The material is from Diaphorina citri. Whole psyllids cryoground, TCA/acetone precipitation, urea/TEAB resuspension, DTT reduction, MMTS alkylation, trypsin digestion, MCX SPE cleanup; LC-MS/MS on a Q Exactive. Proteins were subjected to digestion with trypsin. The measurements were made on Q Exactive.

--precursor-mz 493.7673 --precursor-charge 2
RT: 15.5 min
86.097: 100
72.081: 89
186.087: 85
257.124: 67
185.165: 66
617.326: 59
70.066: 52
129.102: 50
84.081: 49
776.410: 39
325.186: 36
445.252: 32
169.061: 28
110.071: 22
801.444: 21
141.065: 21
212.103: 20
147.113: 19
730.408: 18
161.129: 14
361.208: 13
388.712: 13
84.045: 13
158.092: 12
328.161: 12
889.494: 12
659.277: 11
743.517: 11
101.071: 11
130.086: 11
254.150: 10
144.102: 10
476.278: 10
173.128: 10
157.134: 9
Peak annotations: y1 147.113 | y6 617.326 | y7 730.408 | y8 801.444 | b2 186.087 | b3 257.124 | y1-H2O 129.102 | y1-NH3 130.086 | b2-NH3 169.061 | a2 158.092 | imm E-H2O 84.045 | imm K-NH3 84.081 | imm L/I 86.097 | imm Q 101.071
Putative IDs: {"ANAIAAAQEK": "probable"}
PTMs: none | Chemical formula: C41H71N13O15 | Calculated mass: 985.5193 Da | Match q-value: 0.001